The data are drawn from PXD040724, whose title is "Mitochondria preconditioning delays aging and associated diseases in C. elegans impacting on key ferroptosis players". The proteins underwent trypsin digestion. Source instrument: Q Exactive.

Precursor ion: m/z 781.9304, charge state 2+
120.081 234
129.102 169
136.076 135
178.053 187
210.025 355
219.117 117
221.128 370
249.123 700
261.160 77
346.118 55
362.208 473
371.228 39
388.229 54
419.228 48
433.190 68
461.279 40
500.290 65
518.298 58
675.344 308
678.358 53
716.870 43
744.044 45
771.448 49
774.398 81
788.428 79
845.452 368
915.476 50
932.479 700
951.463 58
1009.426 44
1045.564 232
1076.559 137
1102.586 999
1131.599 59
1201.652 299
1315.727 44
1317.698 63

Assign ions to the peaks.
* 388.23 = y4+
* 675.34 = y7+ +GTE
* 788.43 = y8+ +L
* 845.45 = y9+ +G
* 932.48 = y10+ +S
* 1045.56 = y11+ +L
* 1102.59 = y12+ +G
* 1201.65 = y13+ +V
* 249.12 = b2+ +TF
* 362.21 = b3+ +L
* 461.28 = b4+ +V
* 518.30 = b5+ +G
* 1317.70 = b14+
* 500.29 = b5-H2O+
* 221.13 = a2+
* 261.16 = int FL
* 371.23 = int LSGL
* 120.08 = Imm-F

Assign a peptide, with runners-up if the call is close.
1. TFLVGLSGLGTEAAAR: 99%

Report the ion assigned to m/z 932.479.
Assignment for m/z 932.479: y10+, i.e. the last 10 residues (SGLGTEAAAR), charge 1+.

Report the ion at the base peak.
That peak, m/z 1102.586, is y12+: the last 12 residues (GLSGLGTEAAAR), charge 1+.

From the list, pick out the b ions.
b2, b3, b4, b5 and b14.

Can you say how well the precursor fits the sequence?
Calculated m/z: 781.9305; error: -0.1 ppm.